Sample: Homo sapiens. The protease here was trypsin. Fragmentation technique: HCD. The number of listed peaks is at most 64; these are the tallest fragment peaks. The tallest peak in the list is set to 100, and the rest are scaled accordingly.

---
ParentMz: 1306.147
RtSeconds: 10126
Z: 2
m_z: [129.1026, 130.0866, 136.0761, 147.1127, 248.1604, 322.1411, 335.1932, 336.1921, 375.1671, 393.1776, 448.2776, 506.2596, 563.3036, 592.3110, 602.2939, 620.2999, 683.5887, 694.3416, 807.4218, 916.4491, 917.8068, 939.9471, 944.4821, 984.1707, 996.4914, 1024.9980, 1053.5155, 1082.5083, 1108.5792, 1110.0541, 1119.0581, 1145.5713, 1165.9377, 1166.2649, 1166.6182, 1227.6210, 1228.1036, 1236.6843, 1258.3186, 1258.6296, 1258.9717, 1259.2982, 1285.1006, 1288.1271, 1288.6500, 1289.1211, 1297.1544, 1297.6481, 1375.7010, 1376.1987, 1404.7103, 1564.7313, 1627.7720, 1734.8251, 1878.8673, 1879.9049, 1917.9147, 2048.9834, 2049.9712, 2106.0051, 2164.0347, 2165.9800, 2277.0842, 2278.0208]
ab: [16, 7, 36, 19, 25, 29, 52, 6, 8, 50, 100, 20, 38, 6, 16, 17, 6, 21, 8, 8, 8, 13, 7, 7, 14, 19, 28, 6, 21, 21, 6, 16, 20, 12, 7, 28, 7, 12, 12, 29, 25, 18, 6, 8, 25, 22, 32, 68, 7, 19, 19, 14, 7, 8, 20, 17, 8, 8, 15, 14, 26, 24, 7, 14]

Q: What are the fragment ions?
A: 147.1127 y1; 248.1604 y2; 335.1932 y3; 448.2776 y4; 563.3036 y5; 694.3416 y6; 807.4218 y7; 1404.7103 y12; 1564.7313 y13; 1734.8251 y15; 1878.8673 y17; 939.9471 y17++; 996.4914 y18++; 2106.0051 y20; 1053.5155 y20++; 1110.0541 y21++; 1145.5713 y22++; 322.1411 b3; 393.1776 b4; 506.2596 b5; 620.2999 b7; 1917.9147 b19; 2048.9834 b20; 1024.9980 b20++; 2164.0347 b21; 1082.5083 b21++; 2277.0842 b22; 129.1026 y1-H2O; 130.0866 y1-NH3; 375.1671 b4-H2O; 602.2939 b7-H2O; 916.4491 b11-H2O; 592.3110 a7; 1297.1544 p-H2O++; 1297.6481 p-NH3++; 136.0761 imm(Y); 2049.9712 b20 13C

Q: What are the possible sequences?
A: SAYALGGLGSGIC[+57.0215]PNRETLMDLSTK - firm, 99%

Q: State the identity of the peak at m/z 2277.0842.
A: Identity of m/z 2277.0842: b22 - the first 22 residues (SAYALGGLGSGICPNRETLMDL), charge 1+.

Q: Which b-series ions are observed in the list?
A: b3, b4, b5, b7, b19, b20, b21 and b22.